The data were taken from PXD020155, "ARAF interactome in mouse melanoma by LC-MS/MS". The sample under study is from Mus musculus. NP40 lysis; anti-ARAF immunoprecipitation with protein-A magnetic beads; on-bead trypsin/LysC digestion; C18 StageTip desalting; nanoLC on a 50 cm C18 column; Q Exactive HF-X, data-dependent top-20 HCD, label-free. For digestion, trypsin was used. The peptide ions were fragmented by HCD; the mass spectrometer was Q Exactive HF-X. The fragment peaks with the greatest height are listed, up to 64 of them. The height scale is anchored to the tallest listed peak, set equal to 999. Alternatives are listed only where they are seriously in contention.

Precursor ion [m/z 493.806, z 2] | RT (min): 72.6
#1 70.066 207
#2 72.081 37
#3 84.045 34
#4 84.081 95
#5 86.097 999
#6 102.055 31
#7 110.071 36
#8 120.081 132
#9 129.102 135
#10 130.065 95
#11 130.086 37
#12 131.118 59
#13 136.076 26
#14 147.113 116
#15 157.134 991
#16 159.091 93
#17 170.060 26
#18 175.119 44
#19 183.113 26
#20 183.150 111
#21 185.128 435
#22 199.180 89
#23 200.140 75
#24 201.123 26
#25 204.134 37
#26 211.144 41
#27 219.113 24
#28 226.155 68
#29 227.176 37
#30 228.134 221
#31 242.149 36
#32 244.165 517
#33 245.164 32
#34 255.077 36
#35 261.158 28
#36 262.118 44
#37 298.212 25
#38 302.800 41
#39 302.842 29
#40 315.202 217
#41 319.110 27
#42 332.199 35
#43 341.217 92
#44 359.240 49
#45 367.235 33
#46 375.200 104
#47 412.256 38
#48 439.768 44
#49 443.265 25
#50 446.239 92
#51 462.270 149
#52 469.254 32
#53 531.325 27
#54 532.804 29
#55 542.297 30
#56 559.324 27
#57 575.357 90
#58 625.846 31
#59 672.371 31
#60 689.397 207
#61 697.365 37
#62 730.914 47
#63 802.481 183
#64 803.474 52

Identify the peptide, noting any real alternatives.
ALLNIFAPK
Confidence: very strong, 99%

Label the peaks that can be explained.
147.113 -> y1 | 244.165 -> y2 | 315.202 -> y3 | 462.270 -> y4 | 575.357 -> y5 | 689.397 -> y6 | 802.481 -> y7 | 185.128 -> b2 | 298.212 -> b3 | 412.256 -> b4 | 129.102 -> y1-H2O | 130.086 -> y1-NH3 | 226.155 -> y2-H2O | 672.371 -> y6-NH3 | 157.134 -> a2 | 199.180 -> int LL-CO | 200.140 -> int LN-CO | 219.113 -> int FA | 227.176 -> int LL | 228.134 -> int LN | 261.158 -> int IF | 332.199 -> int IFA | 341.217 -> int LLN | 375.200 -> int NIF | 446.239 -> int NIFA | 70.066 -> imm(P) | 84.081 -> imm(K-NH3) | 86.097 -> imm(L/I) | 120.081 -> imm(F)

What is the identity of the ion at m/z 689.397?
Peak at m/z 689.397, assigned y6: the last 6 residues (NIFAPK), charge 1+.